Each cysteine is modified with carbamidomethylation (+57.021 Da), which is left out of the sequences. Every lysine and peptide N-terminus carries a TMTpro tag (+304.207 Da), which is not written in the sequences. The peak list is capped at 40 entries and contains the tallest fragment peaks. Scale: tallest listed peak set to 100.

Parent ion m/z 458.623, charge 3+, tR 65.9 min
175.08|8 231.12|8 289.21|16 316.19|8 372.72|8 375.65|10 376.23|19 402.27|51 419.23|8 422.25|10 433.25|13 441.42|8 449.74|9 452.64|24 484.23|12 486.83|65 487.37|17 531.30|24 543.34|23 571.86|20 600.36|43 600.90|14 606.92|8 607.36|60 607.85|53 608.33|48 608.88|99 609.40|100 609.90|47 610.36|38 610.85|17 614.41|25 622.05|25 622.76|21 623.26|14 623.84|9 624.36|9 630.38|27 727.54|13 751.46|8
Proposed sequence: RGLIVELGGR (prob. 99%)
Modifications: only the fixed ones | Bonds covered: 7 of 9 | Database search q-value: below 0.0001
Annotation:
- y(1), 175.08
- b(1) 2+, 231.12
- y(3), 289.21
- y(4), 402.27
- b(5) 2+, 422.25
- a(1), 433.25
- precursor-H2O 3+, 452.64
- b(6) 2+, 486.83
- y(5), 531.30
- b(7) 2+, 543.34
- b(8) 2+, 571.86
- b(9) 2+, 600.36
- b(3)-NH3, 614.41
- y(6), 630.38
- b(4)-NH3, 727.54

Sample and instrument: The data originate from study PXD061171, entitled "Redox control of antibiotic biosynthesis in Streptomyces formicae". Sample from Streptomyces formicae. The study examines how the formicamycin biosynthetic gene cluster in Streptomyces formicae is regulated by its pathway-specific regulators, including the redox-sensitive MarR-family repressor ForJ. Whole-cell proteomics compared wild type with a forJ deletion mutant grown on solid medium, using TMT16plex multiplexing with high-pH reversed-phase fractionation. The sample: material: whole-cell biomass; medium: SFM agar; time: 5 days growth. Protein digestion was performed with trypsin. Which instrument and fragmentation? Orbitrap Eclipse and CID. Low-resolution MS/MS; allow 0.5 m/z on fragment masses.